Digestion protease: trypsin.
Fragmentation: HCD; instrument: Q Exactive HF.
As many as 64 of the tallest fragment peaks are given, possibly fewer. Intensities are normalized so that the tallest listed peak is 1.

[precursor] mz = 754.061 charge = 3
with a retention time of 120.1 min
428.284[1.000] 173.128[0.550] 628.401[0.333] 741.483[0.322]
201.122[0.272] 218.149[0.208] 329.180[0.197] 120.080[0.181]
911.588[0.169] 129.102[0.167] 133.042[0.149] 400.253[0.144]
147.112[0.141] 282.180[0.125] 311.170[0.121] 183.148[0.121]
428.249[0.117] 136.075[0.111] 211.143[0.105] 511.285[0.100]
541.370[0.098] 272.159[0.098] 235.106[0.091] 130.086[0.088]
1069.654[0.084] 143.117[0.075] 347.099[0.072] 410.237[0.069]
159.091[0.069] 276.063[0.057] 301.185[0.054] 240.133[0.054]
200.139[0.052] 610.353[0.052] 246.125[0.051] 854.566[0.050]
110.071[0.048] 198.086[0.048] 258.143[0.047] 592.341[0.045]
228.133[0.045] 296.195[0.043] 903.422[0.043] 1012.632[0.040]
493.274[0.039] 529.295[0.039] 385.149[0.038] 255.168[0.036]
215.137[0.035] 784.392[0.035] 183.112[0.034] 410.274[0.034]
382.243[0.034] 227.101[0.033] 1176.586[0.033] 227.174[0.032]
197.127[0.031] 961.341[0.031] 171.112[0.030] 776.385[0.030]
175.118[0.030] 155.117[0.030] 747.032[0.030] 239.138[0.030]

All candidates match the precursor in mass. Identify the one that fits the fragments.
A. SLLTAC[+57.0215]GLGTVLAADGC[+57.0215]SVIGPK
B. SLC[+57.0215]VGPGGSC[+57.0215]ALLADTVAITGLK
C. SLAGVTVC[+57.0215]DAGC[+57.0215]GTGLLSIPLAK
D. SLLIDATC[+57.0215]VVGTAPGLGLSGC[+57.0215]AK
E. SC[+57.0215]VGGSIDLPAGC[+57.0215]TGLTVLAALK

Choice C (SLAGVTVC[+57.0215]DAGC[+57.0215]GTGLLSIPLAK). Ion types: b and y; matched: 3 for A, 2 for B, 16 for C, 3 for D and 1 for E.

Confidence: 0.99
Ions assigned: y1-H2O = 129.102, y1-NH3 = 130.086, imm. C(cam) = 133.042, int GL-CO = 143.117, y1 = 147.112, int GL = 171.112, a2 = 173.128, b2-H2O = 183.112, int IP-CO = 183.148, y2-H2O = 200.139, b2 = 201.122, int IP = 211.143, y2 = 218.149, int LL = 227.174, int AGV = 228.133, int GVT-H2O = 240.133, int GVT = 258.143, b3 = 272.159, int C[+57.0215]D = 276.063, int PLA = 282.180, a4 = 301.185, b4-H2O = 311.170, b4 = 329.180, int C[+57.0215]DA = 347.099, a5 = 400.253, b5-H2O = 410.237, y4-H2O = 410.274, b5 = 428.249, y4 = 428.284, b6-H2O = 511.285, b6 = 529.295, y5 = 541.370, b7-H2O = 610.353, y6 = 628.401, y7 = 741.483, y8 = 854.566, b9 = 903.422, y9 = 911.588, y10 = 1012.632, y11 = 1069.654